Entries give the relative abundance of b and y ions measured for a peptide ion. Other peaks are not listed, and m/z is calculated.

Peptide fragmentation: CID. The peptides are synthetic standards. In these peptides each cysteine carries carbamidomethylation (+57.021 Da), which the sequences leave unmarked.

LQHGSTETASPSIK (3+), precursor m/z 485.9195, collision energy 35
222.644:4 = y4^2
242.150:16 = b2
266.160:5 = y5^2
301.679:4 = y6^2
312.659:4 = b6^2
347.229:2 = y3
352.203:38 = y7^2
377.180:54 = b7^2
379.209:5 = b3
416.724:2 = y8^2
427.704:45 = b8^2
436.230:14 = b4
444.282:39 = y4
463.222:27 = b9^2
467.248:4 = y9^2
506.738:11 = b10^2
523.262:7 = b5
531.314:100 = y5
598.781:98 = b12^2
602.351:70 = y6
607.804:4 = y12^2
624.310:12 = b6
655.323:4 = b13^2
703.398:64 = y7
753.353:32 = b7
832.441:4 = y8
854.400:4 = b8

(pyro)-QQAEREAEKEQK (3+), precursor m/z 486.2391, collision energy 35
147.113:3 = y1
240.098:47 = b2
266.658:9 = y4^2
275.171:23 = y2
298.643:1 = b5^2
311.135:22 = b3
331.179:3 = y5^2
363.164:4 = b6^2
366.698:40 = y6^2
404.214:8 = y3
431.219:3 = y7^2
440.178:6 = b4
463.204:3 = b8^2
509.270:45 = y8^2
527.252:3 = b9^2
532.309:19 = y4
573.791:39 = y9^2
591.773:100 = b10^2
596.279:11 = b5
609.310:46 = y10^2
655.802:44 = b11^2
661.352:19 = y5
725.321:39 = b6
732.389:7 = y6
796.358:16 = b7
861.431:1 = y7
925.401:36 = b8
1053.496:7 = b9

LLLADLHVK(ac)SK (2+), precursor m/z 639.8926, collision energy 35
227.175:17 = b2
234.145:5 = y2
320.692:1 = y5^2
340.259:9 = b3
377.235:3 = y6^2
388.737:6 = b7^2
404.250:25 = y3
411.297:3 = b4
434.748:5 = y7^2
470.267:15 = y8^2
503.319:19 = y4
526.324:12 = b5
526.809:100 = y9^2
566.840:2 = b10^2
583.351:25 = y10^2
753.462:22 = y6
776.466:11 = b7
868.489:33 = y7
875.535:14 = b8
939.526:43 = y8
1045.641:15 = b9
1052.610:32 = y9
1132.672:6 = b10